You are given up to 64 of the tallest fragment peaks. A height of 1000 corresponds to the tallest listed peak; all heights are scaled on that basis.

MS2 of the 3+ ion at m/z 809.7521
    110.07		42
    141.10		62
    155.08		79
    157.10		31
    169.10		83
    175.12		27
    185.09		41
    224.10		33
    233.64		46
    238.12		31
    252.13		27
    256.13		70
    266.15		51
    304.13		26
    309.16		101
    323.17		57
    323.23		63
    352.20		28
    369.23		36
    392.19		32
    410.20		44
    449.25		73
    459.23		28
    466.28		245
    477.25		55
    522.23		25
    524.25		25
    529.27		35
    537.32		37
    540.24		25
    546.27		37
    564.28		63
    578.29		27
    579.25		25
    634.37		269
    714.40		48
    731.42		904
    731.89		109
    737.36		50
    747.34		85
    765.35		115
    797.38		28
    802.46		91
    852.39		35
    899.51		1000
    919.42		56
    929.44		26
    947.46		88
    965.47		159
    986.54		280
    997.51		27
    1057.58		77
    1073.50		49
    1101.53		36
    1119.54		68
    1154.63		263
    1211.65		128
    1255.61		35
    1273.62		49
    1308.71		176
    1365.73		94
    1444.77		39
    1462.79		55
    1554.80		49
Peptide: ISPSGPGGSGPAPGPGPASPAPPAPPPR (confidence 0.99)
Formula: C108H167N31O33; Precursor mass error: +0.1 ppm; Bonds covered: 16 of 27; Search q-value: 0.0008; Protein match: SH3 and multiple ankyrin repeat domains protein 3 (Shank3, Q9JLU4); Residues: 433-460; Taxon: Rattus norvegicus; Precursor neutral mass: 2426.234 Da
Identified fragments: 141.10 [int PA-28], 155.08 [int GP], 157.10 [int SP-28], 169.10 [int PA], 175.12 [y1], 185.09 [int SP], 233.64 [y4^2+], 238.12 [int PAS-18], 252.13 [int PGP], 256.13 [int PAS], 266.15 [int PAP], 309.16 [int PGPG], 323.17 [int GPAP], 352.20 [y3-17], 369.23 [y3], 410.20 [int PGPAS], 449.25 [y4-17], 466.28 [y4], 477.25 [int PAPGPG], 537.32 [y5], 578.29 [b7-18], 634.37 [y6], 714.40 [y7-17], 731.42 [y7], 731.89 [y16^2+], 797.38 [b10], 802.46 [y8], 899.51 [y9], 947.46 [b12-18], 965.47 [b12], 986.54 [y10], 1057.58 [y11], 1101.53 [b14-18], 1119.54 [b14], 1154.63 [y12], 1211.65 [y13], 1255.61 [b16-18], 1273.62 [b16], 1308.71 [y14], 1365.73 [y15], 1444.77 [y16-18], 1462.79 [y16]

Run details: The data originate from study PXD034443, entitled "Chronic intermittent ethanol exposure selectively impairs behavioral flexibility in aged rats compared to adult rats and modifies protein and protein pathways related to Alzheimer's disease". This one is from Rattus norvegicus. The sample: material: hippocampus; time: young adult (8 weeks old at start); tmt mix: ethanol gavage and water gavage rats; fraction: 10. The peptides result from digestion with trypsin. Note that the instrument was Q Exactive HF.